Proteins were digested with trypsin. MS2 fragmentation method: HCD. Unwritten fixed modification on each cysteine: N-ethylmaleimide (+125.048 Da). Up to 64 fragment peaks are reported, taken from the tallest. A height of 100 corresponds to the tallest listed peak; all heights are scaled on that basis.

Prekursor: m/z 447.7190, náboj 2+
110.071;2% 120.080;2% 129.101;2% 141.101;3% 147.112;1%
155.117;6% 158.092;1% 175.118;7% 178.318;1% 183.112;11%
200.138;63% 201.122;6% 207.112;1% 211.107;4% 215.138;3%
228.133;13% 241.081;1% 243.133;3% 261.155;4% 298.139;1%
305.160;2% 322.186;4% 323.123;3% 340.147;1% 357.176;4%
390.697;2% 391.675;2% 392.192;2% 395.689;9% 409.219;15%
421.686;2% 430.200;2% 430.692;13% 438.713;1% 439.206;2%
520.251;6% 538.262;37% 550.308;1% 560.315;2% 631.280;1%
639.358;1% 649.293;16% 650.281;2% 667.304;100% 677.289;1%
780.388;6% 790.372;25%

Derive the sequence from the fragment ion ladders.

The precursor at m/z 447.7190 with charge 2+ has a neutral mass of 893.423 Da.

y series (read from the C-terminus; start 19.018, water plus a proton):
y1 175.118: +156.100 = R
y2 322.186: +147.068 = F
y3 409.219: +87.033 = S
y4 538.262: +129.043 = E
y5 667.304: +129.042 = E
y6 780.388: +113.084 = L/I
End of the y ladder to MH+: 114.04 = N

The b-ion series, read from the N-terminus, with a start of 1.007 (one proton):
b2 228.133: +227.126 = possibly A + R, or L/I + N, or Q + V (order not shown)
b3 357.176: +129.043 = E

The peptide that matches is NLEESFR, with a calculated mass of 893.424 Da. The mass differences alone cannot distinguish L from I.

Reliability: secure, 99%
Fragment ions:
120.080: imm(F)
158.092: y1-NH3
175.118: y1
200.138: a2
211.107: b2-NH3
215.138: int. LE-CO
228.133: b2
243.133: int. LE
305.160: y2-NH3
322.186: y2
340.147: b3-NH3
357.176: b3
390.697: y6 2+
392.192: y3-NH3
409.219: y3
438.713: precursor-H2O 2+
439.206: precursor-NH3 2+
520.251: y4-H2O
538.262: y4
649.293: y5-H2O
650.281: y5-NH3
667.304: y5
780.388: y6